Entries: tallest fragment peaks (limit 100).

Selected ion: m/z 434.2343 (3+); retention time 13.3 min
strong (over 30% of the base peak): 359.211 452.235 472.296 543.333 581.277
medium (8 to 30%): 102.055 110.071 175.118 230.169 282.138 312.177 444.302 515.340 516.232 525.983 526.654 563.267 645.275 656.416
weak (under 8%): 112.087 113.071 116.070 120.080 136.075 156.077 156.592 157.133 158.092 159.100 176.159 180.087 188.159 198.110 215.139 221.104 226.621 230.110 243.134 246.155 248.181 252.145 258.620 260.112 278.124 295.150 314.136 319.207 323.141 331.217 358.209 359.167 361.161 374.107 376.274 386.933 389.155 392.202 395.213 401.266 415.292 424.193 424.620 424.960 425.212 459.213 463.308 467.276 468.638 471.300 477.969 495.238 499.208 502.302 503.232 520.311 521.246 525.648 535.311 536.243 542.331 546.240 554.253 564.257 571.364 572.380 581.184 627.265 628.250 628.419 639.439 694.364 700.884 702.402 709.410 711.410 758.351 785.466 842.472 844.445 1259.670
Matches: {"[TMT6plex]-ELAIEGM[Oxidation]HR": "99%"}
Chemical formula: C52[13C]4H94N15[15N]O17S
Precursor mass error: +0.2 ppm
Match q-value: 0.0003
From protein: Leucine--tRNA ligase, cytoplasmic (LARS, A0A8V0Z3U7)
Position in protein: 879-887
Organism: Gallus gallus
Observed mass: 1299.681 Da
Marked peaks: {"102.06": "immonium E", "110.07": "immonium H", "112.09": "immonium R-NH3", "156.59": "y2++", "158.09": "y1-NH3", "175.12": "y1", "198.11": "y3-CH4SO++", "215.14": "int IE-CO", "226.62": "y4-CH4SO++", "230.11": "y3++", "230.17": "intact tag", "243.13": "int IE", "258.62": "y4++", "295.15": "y2-NH3", "312.18": "y2", "314.14": "y5-H2O++", "323.14": "y5++", "331.22": "a1", "359.21": "b1", "395.21": "y3-CH4SO", "444.30": "a2", "452.24": "y4-CH4SO", "459.21": "y3", "472.30": "b2", "499.21": "y4-NH3", "515.34": "a3", "516.23": "y4", "543.33": "b3", "581.28": "y5-CH4SO", "627.27": "y5-H2O", "628.25": "y5-NH3", "628.42": "a4", "645.28": "y5", "656.42": "b4", "694.36": "y6-CH4SO", "842.47": "b6"}

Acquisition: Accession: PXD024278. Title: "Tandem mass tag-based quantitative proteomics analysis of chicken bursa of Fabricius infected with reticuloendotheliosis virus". Sampled organism(s): Gallus gallus. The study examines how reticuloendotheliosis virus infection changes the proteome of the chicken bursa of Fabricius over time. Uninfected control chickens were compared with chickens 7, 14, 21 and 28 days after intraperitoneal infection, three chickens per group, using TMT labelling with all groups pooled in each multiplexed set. Protease: trypsin. The fragmentation method was HCD, and the measurements were made on Q Exactive Plus.